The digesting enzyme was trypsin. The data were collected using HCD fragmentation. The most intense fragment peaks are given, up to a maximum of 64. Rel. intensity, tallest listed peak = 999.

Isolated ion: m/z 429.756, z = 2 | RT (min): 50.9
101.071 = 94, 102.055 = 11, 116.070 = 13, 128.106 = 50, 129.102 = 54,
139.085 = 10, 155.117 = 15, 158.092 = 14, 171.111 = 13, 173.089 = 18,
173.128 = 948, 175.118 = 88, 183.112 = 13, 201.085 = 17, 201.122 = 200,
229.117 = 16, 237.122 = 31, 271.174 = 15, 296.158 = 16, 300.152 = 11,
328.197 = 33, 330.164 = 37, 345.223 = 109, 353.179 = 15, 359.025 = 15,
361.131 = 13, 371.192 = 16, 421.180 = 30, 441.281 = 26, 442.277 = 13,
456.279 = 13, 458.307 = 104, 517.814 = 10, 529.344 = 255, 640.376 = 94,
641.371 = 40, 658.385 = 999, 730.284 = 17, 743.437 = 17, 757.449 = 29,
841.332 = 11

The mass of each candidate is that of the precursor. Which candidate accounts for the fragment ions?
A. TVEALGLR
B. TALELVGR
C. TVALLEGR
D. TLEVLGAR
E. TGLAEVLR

Pick A, TVEALGLR. Match counts for b and y ions: 8 for A, 3 for B, 4 for C, 2 for D and 2 for E.

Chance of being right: 99%
Interpreted peaks: 175.12 = y1 | 345.22 = y3 | 458.31 = y4 | 529.34 = y5 | 658.39 = y6 | 757.45 = y7 | 201.12 = b2 | 330.16 = b3 | 158.09 = y1-NH3 | 271.17 = y2-NH3 | 328.20 = y3-NH3 | 441.28 = y4-NH3 | 640.38 = y6-H2O | 183.11 = b2-H2O | 173.13 = a2 | 171.11 = internal-LG | 173.09 = internal-EA-CO | 201.09 = internal-EA | 229.12 = internal-VE | 300.15 = internal-VEA | 371.19 = internal-EALG | 102.06 = imm E